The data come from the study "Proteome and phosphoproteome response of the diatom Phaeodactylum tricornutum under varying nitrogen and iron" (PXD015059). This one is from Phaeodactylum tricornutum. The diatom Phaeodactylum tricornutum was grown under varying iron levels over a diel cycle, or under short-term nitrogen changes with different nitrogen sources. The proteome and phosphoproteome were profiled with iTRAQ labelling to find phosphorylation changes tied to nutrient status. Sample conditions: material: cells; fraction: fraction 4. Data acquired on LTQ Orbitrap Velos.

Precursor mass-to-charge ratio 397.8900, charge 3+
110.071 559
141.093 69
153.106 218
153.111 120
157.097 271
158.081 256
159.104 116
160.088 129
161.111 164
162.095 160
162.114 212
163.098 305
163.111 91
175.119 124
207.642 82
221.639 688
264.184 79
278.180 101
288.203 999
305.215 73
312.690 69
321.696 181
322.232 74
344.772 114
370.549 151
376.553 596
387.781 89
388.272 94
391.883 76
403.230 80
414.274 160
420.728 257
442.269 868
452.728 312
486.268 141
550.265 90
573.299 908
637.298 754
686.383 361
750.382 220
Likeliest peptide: (+304.21)-HISM(+15.99)DLR
Match confidence: probable
PTMs: an iTRAQ 8-plex tag on the N-terminus and oxidation on M4
Monoisotopic mass: 1190.6384 Da
Mass error: +8.1 ppm
Intensity explained: 71%
Bond coverage: 6 of 6
Matched peaks:
- y1, 175.119
- y2, 288.203
- y3, 403.230
- y4, 550.265
- y5, 637.298
- y6, 750.382
- b1, 442.269
- b1^2+, 221.639
- b2^2+, 278.180
- b3^2+, 321.696
- b5^2+, 452.728
- y4-CH4SO, 486.268
- y5-CH4SO, 573.299
- y6-CH4SO, 686.383
- b3-H2O^2+, 312.690
- a1, 414.274
- p-CH4SO^3+, 376.553
- p-H2O^3+, 391.883
- immonium H, 110.071
- cleaved tag, 305.215